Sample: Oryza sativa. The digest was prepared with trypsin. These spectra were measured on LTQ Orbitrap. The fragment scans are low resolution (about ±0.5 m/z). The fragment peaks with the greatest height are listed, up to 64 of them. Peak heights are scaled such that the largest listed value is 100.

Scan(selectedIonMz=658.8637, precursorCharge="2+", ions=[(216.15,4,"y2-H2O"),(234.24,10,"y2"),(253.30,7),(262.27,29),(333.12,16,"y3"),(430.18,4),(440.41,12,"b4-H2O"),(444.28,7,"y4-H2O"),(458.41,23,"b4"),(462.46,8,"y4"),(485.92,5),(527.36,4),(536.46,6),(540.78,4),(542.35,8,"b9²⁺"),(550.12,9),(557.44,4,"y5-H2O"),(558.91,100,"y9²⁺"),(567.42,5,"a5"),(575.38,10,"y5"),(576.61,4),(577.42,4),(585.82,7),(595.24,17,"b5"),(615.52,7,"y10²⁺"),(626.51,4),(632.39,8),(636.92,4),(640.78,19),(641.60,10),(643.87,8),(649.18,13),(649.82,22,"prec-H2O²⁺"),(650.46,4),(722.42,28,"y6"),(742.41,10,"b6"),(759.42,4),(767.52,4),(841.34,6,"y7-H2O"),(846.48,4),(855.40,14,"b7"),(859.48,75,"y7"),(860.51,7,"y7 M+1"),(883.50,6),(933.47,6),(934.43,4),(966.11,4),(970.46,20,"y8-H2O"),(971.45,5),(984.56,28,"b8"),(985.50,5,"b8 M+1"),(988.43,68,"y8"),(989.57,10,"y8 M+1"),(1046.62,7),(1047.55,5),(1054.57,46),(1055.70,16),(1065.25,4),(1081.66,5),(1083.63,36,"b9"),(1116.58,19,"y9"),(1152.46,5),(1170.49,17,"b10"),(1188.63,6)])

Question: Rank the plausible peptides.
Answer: SLKEHFLEVSK [confident, 99%]